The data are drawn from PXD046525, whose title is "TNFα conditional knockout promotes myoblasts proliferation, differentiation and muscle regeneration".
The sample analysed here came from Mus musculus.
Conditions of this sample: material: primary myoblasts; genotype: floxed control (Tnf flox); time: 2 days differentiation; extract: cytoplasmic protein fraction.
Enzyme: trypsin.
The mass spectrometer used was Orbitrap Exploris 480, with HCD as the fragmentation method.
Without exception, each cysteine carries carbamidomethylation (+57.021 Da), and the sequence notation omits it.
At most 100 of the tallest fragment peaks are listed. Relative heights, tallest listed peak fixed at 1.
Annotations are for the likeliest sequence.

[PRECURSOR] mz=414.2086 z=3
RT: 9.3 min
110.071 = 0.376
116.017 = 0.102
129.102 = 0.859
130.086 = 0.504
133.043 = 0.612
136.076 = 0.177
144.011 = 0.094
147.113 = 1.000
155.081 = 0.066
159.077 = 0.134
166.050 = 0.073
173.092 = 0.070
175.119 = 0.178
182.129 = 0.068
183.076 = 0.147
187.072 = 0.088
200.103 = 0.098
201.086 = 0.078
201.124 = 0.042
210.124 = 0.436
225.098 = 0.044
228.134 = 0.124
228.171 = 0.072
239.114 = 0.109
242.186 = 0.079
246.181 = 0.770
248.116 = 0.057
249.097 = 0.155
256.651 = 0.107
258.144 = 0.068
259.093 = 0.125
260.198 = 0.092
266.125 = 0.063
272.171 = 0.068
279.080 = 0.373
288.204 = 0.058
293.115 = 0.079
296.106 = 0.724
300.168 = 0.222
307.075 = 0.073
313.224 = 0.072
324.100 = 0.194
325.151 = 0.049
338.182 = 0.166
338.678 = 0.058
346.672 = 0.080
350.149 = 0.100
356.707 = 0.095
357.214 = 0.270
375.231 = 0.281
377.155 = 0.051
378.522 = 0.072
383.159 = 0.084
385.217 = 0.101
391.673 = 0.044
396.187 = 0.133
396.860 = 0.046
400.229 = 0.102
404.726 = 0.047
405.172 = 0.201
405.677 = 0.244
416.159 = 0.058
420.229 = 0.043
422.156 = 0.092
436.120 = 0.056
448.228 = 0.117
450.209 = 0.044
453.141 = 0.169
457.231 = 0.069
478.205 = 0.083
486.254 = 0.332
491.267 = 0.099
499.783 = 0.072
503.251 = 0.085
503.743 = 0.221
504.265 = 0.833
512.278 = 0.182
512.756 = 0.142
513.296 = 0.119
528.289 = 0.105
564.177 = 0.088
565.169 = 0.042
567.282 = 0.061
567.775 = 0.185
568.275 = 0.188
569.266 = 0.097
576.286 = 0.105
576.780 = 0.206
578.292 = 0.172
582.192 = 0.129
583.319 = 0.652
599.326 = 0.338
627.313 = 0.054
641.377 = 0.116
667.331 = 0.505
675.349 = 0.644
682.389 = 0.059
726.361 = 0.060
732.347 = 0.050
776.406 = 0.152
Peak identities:
147.113: y1 +K
260.198: y2 +L
420.229: y3 +C
491.267: y4 +A
578.292: y5 +S
675.349: y6 +P
338.182: y6++
776.406: y7 +T
457.231: y8++ +H
200.103: b2 +AQ
129.102: y1-H2O
130.086: y1-NH3
242.186: y2-H2O
448.228: y8-H2O++
512.756: y9-NH3++
576.286: y10-H2O++
576.780: y10-NH3++
183.076: b2-NH3
732.347: b7-H2O
300.168: a3
416.159: internal-PSAC
110.071: imm H
133.043: imm C(cam)
Call: AQQHTPSACLK, probability 99%
Molecular formula: C51H85N17O17S
Calculated mass: 1239.6030 Da
Share of listed intensity explained: 33%
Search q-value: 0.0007
Source protein: A-kinase anchor protein 13 (Akap13, E9Q394)
Species: Mus musculus
Observed mass: 1239.604 Da
Stretches of unproven order: A1-Q2